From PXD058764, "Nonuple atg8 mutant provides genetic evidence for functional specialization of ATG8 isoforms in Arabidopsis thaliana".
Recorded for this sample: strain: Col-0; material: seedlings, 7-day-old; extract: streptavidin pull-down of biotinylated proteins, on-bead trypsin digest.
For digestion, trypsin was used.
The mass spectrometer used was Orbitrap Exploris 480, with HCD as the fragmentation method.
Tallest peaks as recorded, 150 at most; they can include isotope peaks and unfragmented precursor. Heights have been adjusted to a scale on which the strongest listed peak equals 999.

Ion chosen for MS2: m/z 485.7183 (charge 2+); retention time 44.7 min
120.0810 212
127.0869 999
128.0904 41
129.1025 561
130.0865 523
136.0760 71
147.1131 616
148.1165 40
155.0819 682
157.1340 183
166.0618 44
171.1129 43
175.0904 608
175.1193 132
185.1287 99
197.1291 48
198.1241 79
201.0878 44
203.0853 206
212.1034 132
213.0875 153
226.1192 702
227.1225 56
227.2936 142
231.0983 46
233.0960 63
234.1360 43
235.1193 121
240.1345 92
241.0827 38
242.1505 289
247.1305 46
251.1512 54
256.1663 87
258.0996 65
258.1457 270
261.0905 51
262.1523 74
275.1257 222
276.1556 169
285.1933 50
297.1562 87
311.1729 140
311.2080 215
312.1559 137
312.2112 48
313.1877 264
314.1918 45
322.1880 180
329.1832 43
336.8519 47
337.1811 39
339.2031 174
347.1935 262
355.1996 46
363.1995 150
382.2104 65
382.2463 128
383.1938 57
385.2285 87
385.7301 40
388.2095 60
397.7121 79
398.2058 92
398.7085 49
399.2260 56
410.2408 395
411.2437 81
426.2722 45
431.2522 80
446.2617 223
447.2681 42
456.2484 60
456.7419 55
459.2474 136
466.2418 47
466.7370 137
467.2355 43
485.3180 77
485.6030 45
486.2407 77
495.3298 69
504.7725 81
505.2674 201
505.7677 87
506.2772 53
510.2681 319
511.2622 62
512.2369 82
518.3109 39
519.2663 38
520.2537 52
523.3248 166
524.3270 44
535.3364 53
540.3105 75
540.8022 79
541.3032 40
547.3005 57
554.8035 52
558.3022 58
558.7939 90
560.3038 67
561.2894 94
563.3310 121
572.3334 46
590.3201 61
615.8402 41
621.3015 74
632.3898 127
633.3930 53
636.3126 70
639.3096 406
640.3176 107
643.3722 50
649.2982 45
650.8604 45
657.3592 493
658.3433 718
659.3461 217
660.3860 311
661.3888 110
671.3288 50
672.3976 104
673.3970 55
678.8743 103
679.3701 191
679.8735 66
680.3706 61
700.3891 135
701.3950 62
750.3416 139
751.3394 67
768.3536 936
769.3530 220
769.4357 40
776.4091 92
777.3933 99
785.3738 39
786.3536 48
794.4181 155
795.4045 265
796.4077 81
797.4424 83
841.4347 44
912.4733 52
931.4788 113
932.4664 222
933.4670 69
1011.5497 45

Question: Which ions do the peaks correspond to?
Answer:
175.1193 → y1 +R
262.1523 → y2 +S
363.1995 → y3 +T
510.2681 → y4 +F
639.3096 → y5 +E
768.3536 → y6 +E
203.0853 → b2 +AM
621.3015 → y5-18
750.3416 → y6-18
175.0904 → a2
120.0810 → imm F
640.3176 → y5 iso1
751.3394 → y6-18 iso1
769.3530 → y6 iso1

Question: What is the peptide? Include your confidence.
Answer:
1. AMEEFTSR (confident, 99%)

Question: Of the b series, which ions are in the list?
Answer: b2.

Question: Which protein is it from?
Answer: WIT1/2 N-terminal helical bundle domain-containing protein (AXX17_At2g28560, A0A178VW20), residues 811 to 818 (shared; other genes: 4).

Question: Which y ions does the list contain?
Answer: y1, y2, y3, y4, y5 and y6.